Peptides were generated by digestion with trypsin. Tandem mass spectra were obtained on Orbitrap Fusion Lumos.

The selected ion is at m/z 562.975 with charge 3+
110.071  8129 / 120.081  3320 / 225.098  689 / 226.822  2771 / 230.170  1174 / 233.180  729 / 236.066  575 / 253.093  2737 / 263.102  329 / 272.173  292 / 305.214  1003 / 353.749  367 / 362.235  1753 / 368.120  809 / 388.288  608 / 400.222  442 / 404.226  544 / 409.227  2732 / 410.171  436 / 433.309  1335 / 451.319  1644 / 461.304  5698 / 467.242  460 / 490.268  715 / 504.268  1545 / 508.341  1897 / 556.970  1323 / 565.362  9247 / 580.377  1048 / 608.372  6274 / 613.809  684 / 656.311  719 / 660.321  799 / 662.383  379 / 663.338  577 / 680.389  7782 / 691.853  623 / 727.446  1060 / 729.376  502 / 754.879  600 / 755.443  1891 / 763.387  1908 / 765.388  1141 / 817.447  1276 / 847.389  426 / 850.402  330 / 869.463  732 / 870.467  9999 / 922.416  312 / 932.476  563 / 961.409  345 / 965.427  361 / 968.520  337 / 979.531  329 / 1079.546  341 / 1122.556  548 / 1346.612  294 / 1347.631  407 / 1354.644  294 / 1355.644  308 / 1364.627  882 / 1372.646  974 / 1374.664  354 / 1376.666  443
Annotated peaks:
- Imm-H, 110.071
- Imm-F, 120.081
- internal-DH-28, 225.098
- internal-DH, 253.093
- internal-FD, 263.102
- tag ion, 305.214
- b1, 362.235
- internal-DHD, 368.120
- y5-18^2, 400.222
- y5^2, 409.227
- internal-FFD, 410.171
- a2, 433.309
- y1, 451.319
- b2, 461.304
- b6^2, 504.268
- y2, 508.341
- p-18^3, 556.970
- y3, 565.362
- a3, 580.377
- b3, 608.372
- y8^2, 613.809
- y4-18, 662.383
- y9^2, 663.338
- y4, 680.389
- a4, 727.446
- b4, 755.443
- y5, 817.447
- b5, 870.467
- y6, 932.476
- y7, 1079.546
- b7, 1122.556
Proposed sequence: [TMTpro]-GVFFDHDGGK[TMTpro]
Assignment confidence: confident
PTMs: a TMTpro tag on the N-terminus and a TMTpro tag on K10
Backbone bonds with an ion: 9 of 9
Source protein: DNA-directed RNA polymerase subunit beta (rpoB, Q6MJ09)
Residues: 172-181
Neutral mass: 1685.903 Da
Termini: one end was not made by the enzyme